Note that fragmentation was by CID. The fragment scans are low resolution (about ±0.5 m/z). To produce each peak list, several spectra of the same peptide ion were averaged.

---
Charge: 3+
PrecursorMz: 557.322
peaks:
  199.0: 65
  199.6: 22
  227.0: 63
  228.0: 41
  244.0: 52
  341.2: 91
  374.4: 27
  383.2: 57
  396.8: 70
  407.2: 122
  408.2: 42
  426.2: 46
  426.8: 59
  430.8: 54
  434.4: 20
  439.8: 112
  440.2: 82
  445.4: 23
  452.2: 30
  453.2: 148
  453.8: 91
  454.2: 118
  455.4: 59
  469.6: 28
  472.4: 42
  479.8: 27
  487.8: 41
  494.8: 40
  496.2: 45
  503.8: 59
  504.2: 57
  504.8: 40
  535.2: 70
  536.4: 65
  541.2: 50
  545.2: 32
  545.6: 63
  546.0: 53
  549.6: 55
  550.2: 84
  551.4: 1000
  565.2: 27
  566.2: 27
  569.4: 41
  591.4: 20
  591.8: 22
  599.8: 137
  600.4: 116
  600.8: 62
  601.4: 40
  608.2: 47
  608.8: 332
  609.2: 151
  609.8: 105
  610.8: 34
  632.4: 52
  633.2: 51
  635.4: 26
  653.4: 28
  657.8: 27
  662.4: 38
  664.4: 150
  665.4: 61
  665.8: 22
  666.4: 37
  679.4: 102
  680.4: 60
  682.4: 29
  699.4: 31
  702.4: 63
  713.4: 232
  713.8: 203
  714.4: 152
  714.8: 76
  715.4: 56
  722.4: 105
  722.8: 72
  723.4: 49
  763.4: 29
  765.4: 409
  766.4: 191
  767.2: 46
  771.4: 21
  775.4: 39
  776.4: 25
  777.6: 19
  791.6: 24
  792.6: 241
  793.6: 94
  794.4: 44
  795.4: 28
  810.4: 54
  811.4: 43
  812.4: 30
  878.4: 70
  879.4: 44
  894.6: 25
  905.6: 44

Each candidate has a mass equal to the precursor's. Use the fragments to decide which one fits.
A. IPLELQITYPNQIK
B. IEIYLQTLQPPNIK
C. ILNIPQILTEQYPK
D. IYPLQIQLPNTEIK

C, namely ILNIPQILTEQYPK. A count of matched b and y ions gives 4 for A, 5 for B, 18 for C and 2 for D.

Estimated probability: 99%
Assigned peaks: y_3 (407.2) | y_4 (535.2) | y_5 (664.4) | y_6 (765.4) | y_7 (878.4) | y_7²⁺ (439.8) | y_10²⁺ (608.8) | y_12²⁺ (722.4) | b_3 (341.2) | b_5 (551.4) | b_6 (679.4) | b_7 (792.6) | b_8 (905.6) | b_8²⁺ (453.2) | y_10-H2O²⁺ (599.8) | y_3 isotope (408.2) | b_6 isotope (680.4) | y_6 isotope (766.4) | b_7 isotope (793.6) | y_7 isotope (879.4)